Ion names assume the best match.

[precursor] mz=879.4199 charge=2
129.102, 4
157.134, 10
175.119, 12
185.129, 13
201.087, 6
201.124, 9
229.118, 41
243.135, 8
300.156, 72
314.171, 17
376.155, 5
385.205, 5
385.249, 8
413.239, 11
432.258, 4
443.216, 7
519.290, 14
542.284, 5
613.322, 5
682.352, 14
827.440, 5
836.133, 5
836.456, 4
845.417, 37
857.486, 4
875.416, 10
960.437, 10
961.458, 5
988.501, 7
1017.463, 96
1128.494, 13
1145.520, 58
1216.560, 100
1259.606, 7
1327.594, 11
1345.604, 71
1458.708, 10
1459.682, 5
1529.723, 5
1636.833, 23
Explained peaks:
175.119: y1
432.258: y4
519.290: y5
682.352: y6
845.417: y7
960.437: y8
1017.463: y9
1145.520: y10
1216.560: y11
1345.604: y12
1529.723: y14
229.118: b2
300.156: b3
413.239: b4
542.284: b5
613.322: b6
1128.494: y10-NH3
1327.594: y12-H2O
201.124: a2
385.249: a4
157.134: internal-AL-CO
185.129: internal-AL
201.087: internal-EA
243.135: internal-LE
314.171: internal-EAL
385.205: internal-ALEA
443.216: internal-EALE
Putative peptide: VEALEAQGDYYSGTVR (very strong, 99%)
Modified residues: none
Formula: C76H116N20O28
Theoretical neutral mass: 1756.8268 Da
Share of listed intensity explained: 88%
Backbone bonds with an ion: 12 of 15
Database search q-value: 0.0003
Protein match: Amino-acid acetyltransferase (argA, A0A176WTD3)
Location: 234-249
Organism: Enterobacter cloacae
Measured neutral mass: 1756.825 Da
Order taken from the database: V1-E2, G13-V15

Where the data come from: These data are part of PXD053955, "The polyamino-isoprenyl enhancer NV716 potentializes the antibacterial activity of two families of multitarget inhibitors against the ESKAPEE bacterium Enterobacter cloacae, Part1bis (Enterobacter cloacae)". The sample comes from Enterobacter cloacae. Experimental condition: strain: ATCC 23355; material: cell lysate; extract: streptavidin enrichment of click-labelled proteins. Digestion: trypsin. Analysis was carried out on Q Exactive Plus. The software merged each recognised isotope cluster into one peak at charge 1.